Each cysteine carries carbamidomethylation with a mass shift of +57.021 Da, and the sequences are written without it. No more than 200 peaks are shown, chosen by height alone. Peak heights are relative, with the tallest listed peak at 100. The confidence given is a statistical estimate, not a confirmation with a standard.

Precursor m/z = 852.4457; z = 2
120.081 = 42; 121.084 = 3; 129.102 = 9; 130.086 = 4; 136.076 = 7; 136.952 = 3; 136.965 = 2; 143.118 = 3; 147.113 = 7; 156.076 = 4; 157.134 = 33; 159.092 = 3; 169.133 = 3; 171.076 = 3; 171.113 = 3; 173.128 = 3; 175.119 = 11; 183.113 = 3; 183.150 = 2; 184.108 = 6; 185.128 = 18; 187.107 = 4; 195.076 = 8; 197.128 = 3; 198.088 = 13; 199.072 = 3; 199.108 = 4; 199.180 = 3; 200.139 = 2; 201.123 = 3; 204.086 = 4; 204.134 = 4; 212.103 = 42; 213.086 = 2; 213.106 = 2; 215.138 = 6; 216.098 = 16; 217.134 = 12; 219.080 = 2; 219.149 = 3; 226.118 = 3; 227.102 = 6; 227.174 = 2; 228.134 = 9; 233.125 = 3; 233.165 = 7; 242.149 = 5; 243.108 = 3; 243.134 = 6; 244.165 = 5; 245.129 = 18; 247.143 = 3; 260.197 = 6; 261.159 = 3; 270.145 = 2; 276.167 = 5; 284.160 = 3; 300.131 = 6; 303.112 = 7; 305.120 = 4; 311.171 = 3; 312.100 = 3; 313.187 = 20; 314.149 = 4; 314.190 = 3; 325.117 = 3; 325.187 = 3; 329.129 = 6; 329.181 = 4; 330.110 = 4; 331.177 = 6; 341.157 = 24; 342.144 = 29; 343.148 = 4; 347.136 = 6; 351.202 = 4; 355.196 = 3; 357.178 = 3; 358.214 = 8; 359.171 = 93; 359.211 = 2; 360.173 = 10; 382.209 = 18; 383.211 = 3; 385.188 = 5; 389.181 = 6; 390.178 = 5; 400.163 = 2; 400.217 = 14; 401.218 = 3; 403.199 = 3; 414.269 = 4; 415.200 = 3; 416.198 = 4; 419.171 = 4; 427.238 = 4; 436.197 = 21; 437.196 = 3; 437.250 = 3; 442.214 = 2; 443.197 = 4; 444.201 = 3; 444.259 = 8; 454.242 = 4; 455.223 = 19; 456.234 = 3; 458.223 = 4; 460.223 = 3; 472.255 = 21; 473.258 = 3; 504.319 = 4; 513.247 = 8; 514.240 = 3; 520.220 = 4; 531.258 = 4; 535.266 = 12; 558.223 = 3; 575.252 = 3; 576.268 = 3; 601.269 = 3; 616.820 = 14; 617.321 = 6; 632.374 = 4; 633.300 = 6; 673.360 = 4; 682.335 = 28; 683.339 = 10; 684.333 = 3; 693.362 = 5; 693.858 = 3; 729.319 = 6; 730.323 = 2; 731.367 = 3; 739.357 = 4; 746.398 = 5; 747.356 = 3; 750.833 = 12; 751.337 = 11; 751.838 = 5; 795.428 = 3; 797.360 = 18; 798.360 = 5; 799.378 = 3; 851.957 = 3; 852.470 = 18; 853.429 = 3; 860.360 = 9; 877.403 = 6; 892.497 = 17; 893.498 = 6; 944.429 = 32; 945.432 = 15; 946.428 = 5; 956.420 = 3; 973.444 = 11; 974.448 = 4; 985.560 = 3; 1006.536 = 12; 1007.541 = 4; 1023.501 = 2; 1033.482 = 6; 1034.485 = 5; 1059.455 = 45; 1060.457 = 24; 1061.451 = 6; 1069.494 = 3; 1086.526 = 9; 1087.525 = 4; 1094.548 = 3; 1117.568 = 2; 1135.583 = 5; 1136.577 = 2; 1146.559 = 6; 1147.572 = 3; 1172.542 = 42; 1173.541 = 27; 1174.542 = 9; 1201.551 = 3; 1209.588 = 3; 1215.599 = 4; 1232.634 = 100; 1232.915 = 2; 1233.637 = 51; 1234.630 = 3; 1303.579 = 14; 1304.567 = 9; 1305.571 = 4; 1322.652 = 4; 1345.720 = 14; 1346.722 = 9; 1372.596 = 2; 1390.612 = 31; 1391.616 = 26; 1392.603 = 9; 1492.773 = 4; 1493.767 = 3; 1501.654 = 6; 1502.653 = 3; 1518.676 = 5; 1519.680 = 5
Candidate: NPFLPENPYQMLLK 0.99
PTMs: none; Monoisotopic mass: 1702.8753 Da; Precursor error: +0.9 ppm; Explained intensity: 41%; Cleavages seen: 10 of 13; Taxon: Psylliodes chrysocephalus; Neutral mass: 1702.877 Da; Order not shown by the fragments: N1-P2, P8-Y9, M11-L12
Assignments: 1232.63 (y10), 359.17 (b3), 1233.64 (y10 M+1), 120.08 (immonium F), 212.10 (b2), 342.14 (b3-NH3), 341.16 (b3-H2O), 472.26 (b4), 455.22 (b4-NH3), 245.13 (PF internal), 892.50 (y7), 1345.72 (y11), 616.82 (y10^2), 1006.54 (y8), 217.13 (PF-CO internal), 360.17 (b3 M+1), 129.10 (y1-H2O), 1346.72 (y11 M+1), 444.26 (a4), 358.21 (PFL internal), 195.08 (b2-NH3), 147.11 (y1), 233.17 (FL-CO internal), 136.08 (immonium Y), 389.18 (PYQ internal), 227.10 (PE internal), 184.11 (a2), 331.18 (a3), 729.32 (PENPYQ internal), 893.50 (y7 M+1), 617.32 (y10^2 M+1), 260.20 (y2), 1135.58 (y9), 1007.54 (y8 M+1), 454.24 (b4-H2O), 343.15 (b3-NH3 M+1), 504.32 (y4), 1215.60 (y10-NH3), 520.22 (PYQM internal), 199.11 (PE-CO internal), 632.37 (y5), 1492.77 (y12), 673.36 (y11^2), 130.09 (y1-NH3), 261.16 (FL internal), 1234.63 (y10 M+2), 121.08 (immonium F M+1), 1493.77 (y12 M+1), 199.18 (LL-CO internal), 473.26 (b4 M+1), 730.32 (PENPYQ internal M+1), 227.17 (LL internal), 1117.57 (y9-H2O), 213.11 (b2 M+1)
Probable co-eluting peptide: AIQSMLDFDFVCTR, 2+, precursor 851.90. Ions: 175.12 (y1), 185.13 (b2), 276.17 (y2), 313.19 (b3), 400.22 (b4), 436.20 (y3), 531.26 (b5), 535.27 (y4), 682.34 (y5), 797.36 (y6), 944.43 (y7), 1059.46 (y8), 1172.54 (y9), 1303.58 (y10), 1390.61 (y11), 1518.68 (y12)

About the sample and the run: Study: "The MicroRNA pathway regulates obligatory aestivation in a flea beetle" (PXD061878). Sample origin: Psylliodes chrysocephalus. Recorded for this sample: material: whole body, adult females (pool of 4). The proteins underwent trypsin digestion. MS/MS on Q Exactive, fragmentation by HCD.